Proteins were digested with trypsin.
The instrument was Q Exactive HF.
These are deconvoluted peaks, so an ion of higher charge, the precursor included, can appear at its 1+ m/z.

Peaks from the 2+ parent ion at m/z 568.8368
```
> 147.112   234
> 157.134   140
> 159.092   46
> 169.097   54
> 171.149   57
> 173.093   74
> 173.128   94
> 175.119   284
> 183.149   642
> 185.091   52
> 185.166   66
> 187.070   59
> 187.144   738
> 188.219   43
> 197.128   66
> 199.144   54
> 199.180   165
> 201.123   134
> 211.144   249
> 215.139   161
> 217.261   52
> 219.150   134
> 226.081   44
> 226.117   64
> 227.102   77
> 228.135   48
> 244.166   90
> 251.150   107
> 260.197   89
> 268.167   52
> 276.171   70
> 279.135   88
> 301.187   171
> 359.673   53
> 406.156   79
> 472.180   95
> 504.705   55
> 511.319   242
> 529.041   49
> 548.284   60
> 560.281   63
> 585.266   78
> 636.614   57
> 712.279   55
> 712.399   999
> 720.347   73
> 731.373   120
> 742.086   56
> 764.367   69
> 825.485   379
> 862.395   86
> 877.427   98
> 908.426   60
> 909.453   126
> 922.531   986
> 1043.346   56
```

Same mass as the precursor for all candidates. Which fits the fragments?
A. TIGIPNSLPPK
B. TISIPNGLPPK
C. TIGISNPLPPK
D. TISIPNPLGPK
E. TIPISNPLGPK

E, sequence TIPISNPLGPK.

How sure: almost certain, 99%
Annotation: {"y1": 147.11, "int(IS-CO)": 173.13, "int(IP-CO)": 183.15, "a2": 187.14, "b2-H2O": 197.13, "int(IS)": 201.12, "int(IP)": 211.14, "b2": 215.14, "y2": 244.17, "int(PLG)": 268.17, "y3": 301.19, "y5": 511.32, "y7": 712.40, "y8": 825.49, "y9": 922.53}